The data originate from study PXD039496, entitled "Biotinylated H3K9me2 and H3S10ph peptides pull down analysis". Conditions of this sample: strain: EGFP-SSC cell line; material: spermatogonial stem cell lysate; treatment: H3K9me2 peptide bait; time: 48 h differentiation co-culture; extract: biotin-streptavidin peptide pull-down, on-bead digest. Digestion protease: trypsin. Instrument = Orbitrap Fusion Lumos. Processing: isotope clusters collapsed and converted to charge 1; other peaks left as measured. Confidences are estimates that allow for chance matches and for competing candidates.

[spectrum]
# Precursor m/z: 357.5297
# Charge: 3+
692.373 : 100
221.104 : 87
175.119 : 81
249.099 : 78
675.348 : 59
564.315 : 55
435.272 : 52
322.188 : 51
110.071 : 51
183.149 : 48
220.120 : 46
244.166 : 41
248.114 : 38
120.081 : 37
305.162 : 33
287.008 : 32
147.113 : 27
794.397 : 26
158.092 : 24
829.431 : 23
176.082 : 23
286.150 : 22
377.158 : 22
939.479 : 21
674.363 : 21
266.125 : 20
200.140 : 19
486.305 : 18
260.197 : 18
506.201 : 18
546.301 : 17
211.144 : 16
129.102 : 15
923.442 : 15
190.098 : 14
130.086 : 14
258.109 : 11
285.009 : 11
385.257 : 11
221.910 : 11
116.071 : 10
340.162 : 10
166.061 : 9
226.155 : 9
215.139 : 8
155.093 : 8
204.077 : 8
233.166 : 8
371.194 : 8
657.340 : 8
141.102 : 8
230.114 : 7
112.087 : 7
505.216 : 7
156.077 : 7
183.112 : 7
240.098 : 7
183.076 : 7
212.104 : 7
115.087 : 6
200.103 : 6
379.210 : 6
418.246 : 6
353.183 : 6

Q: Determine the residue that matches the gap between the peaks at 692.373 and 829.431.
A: Observed 137.058, residue mass 137.059, matched to histidine (H).

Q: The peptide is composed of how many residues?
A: 8 residues in total.

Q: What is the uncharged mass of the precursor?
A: Subtract 1.00728 from the m/z and multiply the result by 3: 1069.567 Da.

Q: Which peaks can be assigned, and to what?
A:
175.119  y1 +R
322.188  y2 +F
435.272  y3 +L
564.315  y4 +E
692.373  y5 +Q
829.431  y6 +H
379.210  b3 +LQH
158.092  y1-NH3
305.162  y2-NH3
418.246  y3-NH3
546.301  y4-H2O
674.363  y5-H2O
675.348  y5-NH3
939.479  y7-H2O
230.114  int QE-CO
240.098  int QE-H2O
258.109  int QE
266.125  int QH
353.183  int QEL-H2O
371.194  int QEL
110.071  Imm-H
112.087  Imm-R-NH3
120.081  Imm-F

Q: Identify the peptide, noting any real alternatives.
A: LQHQELFR
How sure: almost certain, 99%
Not ruled out: nothing close

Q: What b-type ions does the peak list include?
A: b3.

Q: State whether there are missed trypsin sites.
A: Zero missed sites.

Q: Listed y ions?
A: y1, y2, y3, y4, y5 and y6.